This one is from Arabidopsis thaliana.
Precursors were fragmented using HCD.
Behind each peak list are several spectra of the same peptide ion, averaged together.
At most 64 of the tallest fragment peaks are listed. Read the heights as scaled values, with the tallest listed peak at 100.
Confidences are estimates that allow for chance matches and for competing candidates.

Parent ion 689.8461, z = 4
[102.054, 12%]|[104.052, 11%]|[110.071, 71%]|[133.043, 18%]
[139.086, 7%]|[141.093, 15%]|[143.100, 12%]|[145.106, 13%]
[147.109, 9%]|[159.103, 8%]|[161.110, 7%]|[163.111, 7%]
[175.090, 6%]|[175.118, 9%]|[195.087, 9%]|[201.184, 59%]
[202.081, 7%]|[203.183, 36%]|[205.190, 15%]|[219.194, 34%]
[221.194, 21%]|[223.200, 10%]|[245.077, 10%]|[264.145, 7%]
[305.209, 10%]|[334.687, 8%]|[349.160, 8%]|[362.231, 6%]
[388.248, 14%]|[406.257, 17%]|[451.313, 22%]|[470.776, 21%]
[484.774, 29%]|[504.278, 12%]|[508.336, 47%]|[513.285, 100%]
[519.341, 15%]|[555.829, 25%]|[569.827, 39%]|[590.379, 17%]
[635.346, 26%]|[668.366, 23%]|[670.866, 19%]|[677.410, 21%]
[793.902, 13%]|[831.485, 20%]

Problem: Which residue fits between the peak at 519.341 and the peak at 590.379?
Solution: The gap equals 71.038 and corresponds to alanine (A), which has a residue mass of 71.037.

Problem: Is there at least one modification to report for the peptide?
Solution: Yes. Mods: an iTRAQ 8-plex tag on the N-terminus, carbamidomethylation on C19 and an iTRAQ 8-plex tag on K21.

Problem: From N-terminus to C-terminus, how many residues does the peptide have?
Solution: Residues: 21.

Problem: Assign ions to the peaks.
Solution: y1 451.313; y2 508.336; y3 668.366; y3(2+) 334.687; b1 406.257; b2 519.341; b3 590.379; b4 677.410; b6 831.485; b7(2+) 484.774; b8(2+) 513.285; b9(2+) 569.827; b10(2+) 635.346; b11(2+) 670.866; b13(2+) 793.902; b8-H2O(2+) 504.278; internal-GH 195.087; internal-SN 202.081; internal-DE 245.077; internal-PGHG 349.160; immonium E 102.054; immonium M 104.052; immonium H 110.071; immonium C(cam) 133.043; intact tag 305.209

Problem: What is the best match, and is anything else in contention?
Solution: (itraq8)-TIASPGHGIMAMDESNATC(cam)GK(itraq8) (0.99)

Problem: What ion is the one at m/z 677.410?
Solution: What appears at m/z 677.410 is b4, namely the first 4 residues (TIAS), charge 1+.

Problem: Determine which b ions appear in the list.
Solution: b1, b2, b3, b4, b6, b7, b8, b9, b10, b11 and b13.

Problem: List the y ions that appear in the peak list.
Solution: y1, y2 and y3.

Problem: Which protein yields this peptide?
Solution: Fructose-bisphosphate aldolase 1, chloroplastic (FBA1, Q9SJU4), residues 62 to 82.